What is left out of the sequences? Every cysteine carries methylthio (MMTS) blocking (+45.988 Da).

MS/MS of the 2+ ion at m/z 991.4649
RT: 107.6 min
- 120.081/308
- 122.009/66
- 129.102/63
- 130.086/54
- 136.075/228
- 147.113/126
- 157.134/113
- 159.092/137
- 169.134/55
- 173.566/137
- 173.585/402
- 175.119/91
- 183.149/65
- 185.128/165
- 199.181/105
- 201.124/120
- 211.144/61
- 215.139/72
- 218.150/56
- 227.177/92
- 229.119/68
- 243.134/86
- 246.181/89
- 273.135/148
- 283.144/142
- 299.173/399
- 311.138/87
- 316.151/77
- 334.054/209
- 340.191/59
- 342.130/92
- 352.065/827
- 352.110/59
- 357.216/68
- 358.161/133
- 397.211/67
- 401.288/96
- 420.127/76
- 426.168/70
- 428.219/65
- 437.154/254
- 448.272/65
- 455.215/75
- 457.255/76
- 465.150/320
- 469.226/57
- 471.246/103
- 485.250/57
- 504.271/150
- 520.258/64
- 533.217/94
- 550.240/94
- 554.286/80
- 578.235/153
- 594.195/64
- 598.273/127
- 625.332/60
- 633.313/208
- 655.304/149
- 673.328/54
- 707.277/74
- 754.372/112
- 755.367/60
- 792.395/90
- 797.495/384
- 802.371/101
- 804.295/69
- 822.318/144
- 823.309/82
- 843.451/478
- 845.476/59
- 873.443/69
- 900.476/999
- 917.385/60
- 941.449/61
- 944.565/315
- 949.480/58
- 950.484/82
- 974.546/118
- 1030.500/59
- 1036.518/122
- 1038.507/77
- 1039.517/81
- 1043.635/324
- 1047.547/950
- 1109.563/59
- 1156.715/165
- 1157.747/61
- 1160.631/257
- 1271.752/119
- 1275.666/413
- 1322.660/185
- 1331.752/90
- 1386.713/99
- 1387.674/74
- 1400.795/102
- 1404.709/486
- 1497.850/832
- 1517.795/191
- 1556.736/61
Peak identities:
- y1, 147.113
- y2, 246.181
- y4, 504.271
- y5, 633.313
- y7, 843.451
- y8, 900.476
- y9, 1047.547
- y10, 1160.631
- y11, 1275.666
- y12, 1404.709
- y13, 1517.795
- y15++, 873.443
- b3, 352.065
- b4, 465.150
- b5, 578.235
- b6, 707.277
- b7, 822.318
- y1-H2O, 129.102
- y1-NH3, 130.086
- y3-H2O, 357.216
- y9-NH3, 1030.500
- y12-H2O, 1386.713
- y12-NH3, 1387.674
- b3-H2O, 334.054
- b7-H2O, 804.295
- b8-H2O, 917.385
- a1, 122.009
- a4, 437.154
- a5, 550.240
- internal PL-CO, 183.149
- internal LL-CO, 199.181
- internal DL-CO, 201.124
- internal PL, 211.144
- internal LE-CO, 215.139
- internal LL, 227.177
- internal DL, 229.119
- internal LE, 243.134
- internal SDL, 316.151
- internal PLE, 340.191
- internal LED, 358.161
- internal GPLE, 397.211
- internal DLLE, 471.246
- internal PLEEE, 598.273
- imm(F), 120.081
Sequence: CSDLLEDIFGPLEEEVK [confident]
Molecular formula: C86H136N18O31S2; Calculated monoisotopic mass: 1980.9060 Da; Precursor mass error: +4.6 ppm; Share of listed intensity explained: 54%; Bonds covered: 13 of 16; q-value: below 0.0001; Protein's organism: Mus musculus; Residues the ladder does not order: C1-S2, P11-L12
Likely also present: YFDSFGDLSSASAIMGNAK (2+, m/z 990.96): y2 218.150, b3 426.168, y5 520.258, y10 949.480, y11 1036.518

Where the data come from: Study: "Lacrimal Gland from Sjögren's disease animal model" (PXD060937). The sample is from Mus musculus. Lacrimal glands lysed in 8 M urea buffer, sonicated; 200 µg protein digested with trypsin/Lys-C on S-Trap; nanoLC (C18, 120 min gradient) on Orbitrap Fusion, DDA top-20 HCD, label-free quantitation. Sample details: material: lacrimal gland; strain: NOR/LtJ (NOD-derived); health: Sjögren's disease model (dry eye); time: 38 weeks of age; extract: urea lysate, S-Trap tryptic digest. Digest: trypsin. Instrument and fragmentation method: Orbitrap Fusion ETD, HCD.